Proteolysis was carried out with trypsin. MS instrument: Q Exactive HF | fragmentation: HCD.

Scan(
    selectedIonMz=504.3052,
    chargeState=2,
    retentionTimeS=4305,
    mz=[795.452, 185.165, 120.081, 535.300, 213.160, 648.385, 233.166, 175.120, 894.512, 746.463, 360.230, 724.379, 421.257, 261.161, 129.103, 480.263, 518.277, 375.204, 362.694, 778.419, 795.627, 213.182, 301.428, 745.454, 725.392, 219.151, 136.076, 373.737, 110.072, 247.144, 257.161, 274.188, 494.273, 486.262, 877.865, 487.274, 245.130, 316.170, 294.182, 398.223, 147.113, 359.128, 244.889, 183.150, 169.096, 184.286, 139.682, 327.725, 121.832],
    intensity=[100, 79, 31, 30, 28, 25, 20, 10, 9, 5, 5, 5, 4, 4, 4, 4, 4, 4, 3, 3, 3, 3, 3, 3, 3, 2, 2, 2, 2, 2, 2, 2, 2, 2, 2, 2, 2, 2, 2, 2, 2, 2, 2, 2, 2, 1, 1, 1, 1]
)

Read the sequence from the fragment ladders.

The neutral mass is 1006.596 Da for the 2+ precursor at m/z 504.3052.

y series | from C-terminus | start H2O + H+ (19.018):
y1 175.120: +156.102 = R
y2 274.188: +99.068 = V
y3 421.257: +147.069 = F
y4 535.300: +114.043 = N
y5 648.385: +113.085 = L/I
y6 795.452: +147.067 = F
MH+ minus the last y ion: 212.15 = maybe L/I + V; order not shown

b series (read from the N-terminus; start 1.007, a proton):
b2 213.160: +212.153 = maybe L/I + V; order not shown
b3 360.230: +147.070 = F

Putting the steps together: [212.153 Da]FLNFVR. This is not a full sequence. L is written for L/I.

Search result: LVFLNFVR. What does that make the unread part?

212.153: LV, 212.152 by calculation
Calculated mass 1006.596 Da; observed 1006.596 Da.

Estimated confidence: 99%
Marked peaks:
- imm F, 120.081
- y1+, 175.120
- a2+, 185.165
- b2+, 213.160
- int(VF-CO), 219.151
- int(FL-CO), 233.166
- int(VF), 247.144
- y2-NH3+, 257.161
- int(FL), 261.161
- y2+, 274.188
- b3+, 360.230
- int(FLN), 375.204
- y3+, 421.257
- y4-NH3+, 518.277
- y4+, 535.300
- y5+, 648.385
- y6-NH3+, 778.419
- y6+, 795.452